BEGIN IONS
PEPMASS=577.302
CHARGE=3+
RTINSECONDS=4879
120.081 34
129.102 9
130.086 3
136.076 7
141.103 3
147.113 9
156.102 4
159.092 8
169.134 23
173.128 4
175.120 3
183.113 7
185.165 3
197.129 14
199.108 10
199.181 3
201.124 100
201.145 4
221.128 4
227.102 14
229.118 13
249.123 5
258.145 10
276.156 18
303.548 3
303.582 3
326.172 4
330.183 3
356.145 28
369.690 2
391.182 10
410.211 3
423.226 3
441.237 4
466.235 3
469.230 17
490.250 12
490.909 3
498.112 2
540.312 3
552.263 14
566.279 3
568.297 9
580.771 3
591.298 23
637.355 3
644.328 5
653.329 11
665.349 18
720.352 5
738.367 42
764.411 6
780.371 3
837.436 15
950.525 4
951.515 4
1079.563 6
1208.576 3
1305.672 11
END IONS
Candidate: DIPVPEELVFTVDEK - 99%
Modifications: none; Bonds covered: 12 of 14; Protein's organism: Bos taurus; Precursor neutral mass: 1728.884 Da; Residues whose order the peaks leave open: D1-I2, P5-E6
Annotation: 120.081 [imm. F], 129.102 [y1-H2O], 130.086 [y1-NH3], 147.113 [y1], 169.134 [PV-CO internal], 197.129 [PV internal], 199.108 [PE-CO internal], 201.124 [a2], 221.128 [FT-CO internal], 227.102 [PE internal], 229.118 [b2], 249.123 [FT internal], 258.145 [y2-H2O], 276.156 [y2], 326.172 [b3], 356.145 [PEE internal], 369.690 [y6(2+)], 391.182 [y3], 410.211 [y7-H2O(2+)], 423.226 [PVPE internal], 469.230 [PEEL internal], 490.250 [y4], 552.263 [PVPEE internal], 568.297 [PEELV internal], 591.298 [y5], 644.328 [y11-H2O(2+)], 653.329 [y11(2+)], 665.349 [PVPEEL internal], 720.352 [y6-H2O], 738.367 [y6], 780.371 [b7], 837.436 [y7], 950.525 [y8], 1079.563 [y9], 1305.672 [y11]

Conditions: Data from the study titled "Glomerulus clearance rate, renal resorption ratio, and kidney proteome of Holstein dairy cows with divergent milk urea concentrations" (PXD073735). This one is from Bos taurus. Protease: trypsin. Instrument = Q Exactive HF.